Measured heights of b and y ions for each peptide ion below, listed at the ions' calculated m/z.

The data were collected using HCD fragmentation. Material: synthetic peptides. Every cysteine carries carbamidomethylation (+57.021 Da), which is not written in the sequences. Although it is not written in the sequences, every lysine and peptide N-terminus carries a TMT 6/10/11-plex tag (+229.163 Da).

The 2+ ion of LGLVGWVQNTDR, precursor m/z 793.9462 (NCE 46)
175.119 : 1.00 "y1+"
290.146 : 0.10 "y2+"
343.254 : 0.41 "b1+"
391.194 : 0.07 "y3+"
400.276 : 0.84 "b2+"
505.237 : 0.06 "y4+"
513.360 : 0.59 "b3+"
612.428 : 0.25 "b4+"
633.295 : 0.04 "y5+"
669.450 : 0.46 "b5+"
732.363 : 0.04 "y6+"
855.529 : 0.09 "b6+"
918.443 : 0.01 "y7+"
954.597 : 0.02 "b7+"
975.464 : 0.05 "y8+"
1074.533 : 0.03 "y9+"
1244.638 : 0.03 "y11+"

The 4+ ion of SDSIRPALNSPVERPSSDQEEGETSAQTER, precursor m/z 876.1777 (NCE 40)
175.119 : 1.00 "y1+"
304.162 : 0.13 "y2+"
317.202 : 0.13 "b1+"
394.727 : 0.36 "b5++"
405.209 : 0.15 "y3+"
432.229 : 0.83 "b2+"
478.772 : 0.11 "b7++"
519.261 : 0.75 "b3+"
533.268 : 0.15 "y4+"
535.314 : 0.12 "b8++"
584.658 : 0.12 "b14+++"
592.335 : 0.33 "b9++"
632.345 : 0.35 "b4+"
635.851 : 0.48 "b10++"
675.031 : 0.02 "b17+++"
684.378 : 0.12 "b11++"
691.337 : 0.30 "y6+"
713.373 : 0.71 "b18+++"
733.912 : 0.30 "b12++"
756.059 : 0.09 "b19+++"
788.446 : 0.07 "b5+"
792.385 : 0.51 "y7+"
798.433 : 0.35 "b13++"
799.073 : 0.14 "b20+++"
842.087 : 0.13 "b21+++"
861.095 : 0.09 "b22+++"
904.109 : 0.12 "b23+++"
921.427 : 0.10 "y8+"
937.791 : 0.03 "b24+++"
953.922 : 0.11 "y17++"
957.455 : 0.08 "y26+++"
978.449 : 0.70 "y9+"
990.481 : 0.10 "b26+++"
1024.161 : 0.10 "y28+++"
1069.556 : 0.17 "b18++"
1107.491 : 0.43 "y10+"
1109.864 : 0.07 "b29+++"
1116.504 : 0.36 "y20++"
1160.020 : 0.11 "y21++"
1217.042 : 0.14 "y22++"
1236.534 : 0.20 "y11+"
1270.695 : 0.05 "b10+"
1273.584 : 0.05 "y23++"
1355.660 : 0.04 "b23++"
1357.629 : 0.25 "y25++"
1364.592 : 0.48 "y12+"
1479.619 : 0.07 "y13+"
1566.651 : 0.06 "y14+"
1653.683 : 0.06 "y15+"
1750.736 : 0.23 "y16+"

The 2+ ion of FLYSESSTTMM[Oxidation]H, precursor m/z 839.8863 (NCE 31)
156.077 : 1.00 "y1+"
303.112 : 0.27 "y2+"
377.239 : 0.18 "b1+"
434.153 : 0.11 "y3+"
490.323 : 0.19 "b2+"
535.200 : 0.06 "y4+"
636.248 : 0.02 "y5+"
653.386 : 0.20 "b3+"
740.418 : 0.09 "b4+"
810.312 : 0.03 "y7+"
869.461 : 0.21 "b5+"
956.493 : 0.18 "b6+"
1043.525 : 0.14 "b7+"
1144.572 : 0.14 "b8+"
1189.450 : 0.02 "y10+"
1245.620 : 0.23 "b9+"
1376.661 : 0.15 "b10+"
1523.696 : 0.07 "b11+"

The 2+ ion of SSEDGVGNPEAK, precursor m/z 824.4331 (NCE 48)
317.202 : 0.43 "b1+"
404.234 : 0.32 "b2+"
447.313 : 0.46 "y2+"
533.277 : 0.42 "b3+"
648.304 : 1.00 "b4+"
673.408 : 0.44 "y4+"
705.325 : 0.38 "b5+"
804.394 : 0.07 "b6+"
844.473 : 0.05 "y6+"
861.415 : 0.13 "b7+"
975.458 : 0.10 "b8+"
1000.562 : 0.04 "y8+"

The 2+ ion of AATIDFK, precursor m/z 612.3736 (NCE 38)
301.207 : 0.43 "b1+"
372.244 : 0.34 "b2+"
376.276 : 0.28 "y1+"
473.292 : 0.40 "b3+"
523.344 : 1.00 "y2+"
586.376 : 0.18 "b4+"
638.371 : 0.28 "y3+"
701.403 : 0.73 "b5+"
751.455 : 0.12 "y4+"
848.472 : 0.09 "b6+"
852.503 : 0.14 "y5+"
923.540 : 0.17 "y6+"

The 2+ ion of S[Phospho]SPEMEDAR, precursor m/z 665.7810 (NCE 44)
175.119 : 0.28 "y1+"
246.156 : 1.00 "y2+"
361.183 : 0.05 "y3+"
397.169 : 0.05 "b1+"
484.201 : 0.01 "b2+"
621.266 : 0.06 "y5+"
710.296 : 0.04 "b4+"
750.309 : 0.01 "y6+"
847.361 : 0.06 "y7+"
934.393 : 0.02 "y8+"

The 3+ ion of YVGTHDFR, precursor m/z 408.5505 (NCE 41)
175.119 : 0.50 "y1+"
287.640 : 0.14 "y4++"
322.187 : 1.00 "y2+"
366.675 : 0.01 "y6++"
393.234 : 0.74 "b1+"
437.214 : 0.23 "y3+"
492.302 : 0.25 "b2+"
549.323 : 0.32 "b3+"
574.273 : 0.07 "y4+"
650.371 : 0.06 "b4+"
675.321 : 0.01 "y5+"
732.342 : 0.05 "y6+"
831.411 : 0.02 "y7+"

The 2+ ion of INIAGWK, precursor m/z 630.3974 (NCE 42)
343.254 : 0.62 "b1+"
376.276 : 0.75 "y1+"
457.297 : 1.00 "b2+"
562.355 : 0.22 "y2+"
570.381 : 0.33 "b3+"
619.377 : 0.44 "y3+"
641.418 : 0.27 "b4+"
690.414 : 0.39 "y4+"
698.440 : 0.21 "b5+"
803.498 : 0.11 "y5+"
884.519 : 0.05 "b6+"
917.541 : 0.16 "y6+"

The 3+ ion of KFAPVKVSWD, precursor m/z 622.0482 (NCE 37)
134.045 : 0.02 "y1+"
294.218 : 0.37 "b1++"
320.124 : 0.07 "y2+"
367.752 : 0.57 "b2++"
403.270 : 1.00 "b3++"
407.156 : 0.02 "y3+"
451.797 : 0.07 "b4++"
501.331 : 0.23 "b5++"
530.305 : 0.02 "y7++"
587.428 : 0.15 "b1+"
679.960 : 0.23 "b6++"
729.494 : 0.06 "b7++"
734.497 : 0.11 "b2+"
773.010 : 0.09 "b8++"
805.534 : 0.18 "b3+"
863.482 : 0.14 "y5+"
962.551 : 0.05 "y6+"
1001.655 : 0.06 "b5+"
1059.604 : 0.37 "y7+"
1130.641 : 0.08 "y8+"
1277.709 : 0.05 "y9+"

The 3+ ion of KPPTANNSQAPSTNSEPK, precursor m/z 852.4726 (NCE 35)
294.218 : 0.03 "b1++"
342.744 : 0.02 "b2++"
376.276 : 0.08 "y1+"
441.794 : 0.05 "b4++"
473.328 : 1.00 "y2+"
477.313 : 0.04 "b5++"
534.334 : 0.11 "b6++"
544.793 : 0.10 "y8++"
580.311 : 0.03 "y9++"
587.428 : 0.57 "b1+"
591.356 : 0.25 "b7++"
602.371 : 0.08 "y3+"
634.872 : 0.31 "b8++"
684.481 : 0.01 "b2+"
689.403 : 0.16 "y4+"
698.901 : 0.46 "b9++"
734.420 : 0.36 "b10++"
803.446 : 0.13 "y5+"
826.462 : 0.01 "b12++"
837.418 : 0.01 "y14++"
882.581 : 0.03 "b4+"
904.494 : 0.10 "y6+"
934.007 : 0.01 "b14++"
953.618 : 0.04 "b5+"
984.995 : 0.05 "y17++"
991.526 : 0.11 "y7+"
1042.045 : 0.01 "b16++"
1067.661 : 0.04 "b6+"
1088.578 : 0.58 "y8+"
1090.571 : 0.04 "b17++"
1159.616 : 0.12 "y9+"
1181.704 : 0.05 "b7+"
1268.736 : 0.04 "b8+"
1287.674 : 0.02 "y10+"
1374.706 : 0.01 "y11+"
1396.795 : 0.08 "b9+"
1467.832 : 0.09 "b10+"

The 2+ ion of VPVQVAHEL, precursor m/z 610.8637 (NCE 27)
329.239 : 0.21 "b1+"
398.203 : 0.29 "y3+"
469.241 : 0.08 "y4+"
480.795 : 0.58 "b7++"
545.316 : 1.00 "b8++"
653.418 : 0.12 "b4+"
752.487 : 0.17 "b5+"
823.524 : 0.46 "b6+"
892.489 : 0.12 "y8+"

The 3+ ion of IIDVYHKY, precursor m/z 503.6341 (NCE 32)
338.703 : 0.45 "y3++"
343.254 : 0.07 "b1+"
420.234 : 0.12 "y4++"
456.338 : 0.06 "b2+"
469.768 : 0.17 "y5++"
485.782 : 0.16 "b6++"
527.282 : 0.01 "y6++"
539.339 : 0.80 "y2+"
571.365 : 1.00 "b3+"
583.824 : 0.03 "y7++"
670.434 : 0.75 "b4+"
676.398 : 0.58 "y3+"
833.497 : 0.78 "b5+"
839.461 : 0.10 "y4+"
1053.557 : 0.02 "y6+"

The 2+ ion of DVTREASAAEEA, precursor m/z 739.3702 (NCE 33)
219.098 : 0.05 "y2+"
345.197 : 0.42 "b1+"
348.140 : 0.02 "y3+"
444.266 : 0.10 "b2+"
451.251 : 0.05 "b6++"
494.767 : 0.14 "b7++"
530.285 : 0.27 "b8++"
545.313 : 0.06 "b3+"
565.804 : 0.38 "b9++"
630.325 : 1.00 "b10++"
694.846 : 0.68 "b11++"
701.414 : 0.04 "b4+"
901.494 : 0.03 "b6+"
1034.475 : 0.04 "y10+"
1059.563 : 0.05 "b8+"
1130.600 : 0.07 "b9+"
1133.543 : 0.22 "y11+"
1259.643 : 0.09 "b10+"